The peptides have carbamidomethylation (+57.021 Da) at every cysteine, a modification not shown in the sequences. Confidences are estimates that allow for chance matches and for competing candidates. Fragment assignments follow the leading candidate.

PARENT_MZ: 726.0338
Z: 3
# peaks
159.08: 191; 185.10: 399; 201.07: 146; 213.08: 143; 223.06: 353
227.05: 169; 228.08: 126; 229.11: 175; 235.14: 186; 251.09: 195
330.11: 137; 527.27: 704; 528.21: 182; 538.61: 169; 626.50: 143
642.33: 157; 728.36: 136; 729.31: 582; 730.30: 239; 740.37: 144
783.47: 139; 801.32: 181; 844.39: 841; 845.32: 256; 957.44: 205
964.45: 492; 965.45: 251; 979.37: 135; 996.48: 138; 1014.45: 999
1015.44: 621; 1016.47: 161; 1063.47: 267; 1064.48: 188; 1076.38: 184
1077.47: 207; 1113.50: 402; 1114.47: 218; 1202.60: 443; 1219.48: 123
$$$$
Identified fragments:
159.08 immonium W
185.10 y(1)
235.14 b(2)
527.27 y(4)
528.21 y(4) isotope
642.33 y(5)
729.31 y(6)
730.30 y(6) isotope
783.47 b(7)-H2O
801.32 b(7)
844.39 y(7)
845.32 y(7) isotope
957.44 y(8)
964.45 b(8)
965.45 b(8) isotope
996.48 b(18)++ or y(9)-H2O
1014.45 y(9)
1015.44 y(9) isotope
1063.47 b(9)
1064.48 b(9) isotope
1113.50 y(10)
1114.47 y(10) isotope
1219.48 b(11)
Interpretation: YATK[+8.0142]PMTYVVGIDSDGWVR[+10.0083]
Chance of being right: 99%
Modified residues: a heavy SILAC label on K4 and a heavy SILAC label on R19
Chemical formula: C86[13C]12H148N18[15N]6O29S
Share of listed intensity explained: 72%
Source protein: DNA repair protein complementing XP-C cells (XPC, Q01831)
Observed mass: 2175.080 Da
Order not shown by the fragments: Y1-A2, T3-T7, G16-V18

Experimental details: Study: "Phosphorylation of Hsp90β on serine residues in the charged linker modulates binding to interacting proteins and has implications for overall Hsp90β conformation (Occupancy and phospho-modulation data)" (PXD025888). In terms of species, the sample is from Homo sapiens. Instrument = Orbitrap Fusion. Low-resolution MS/MS; allow 0.5 m/z on fragment masses.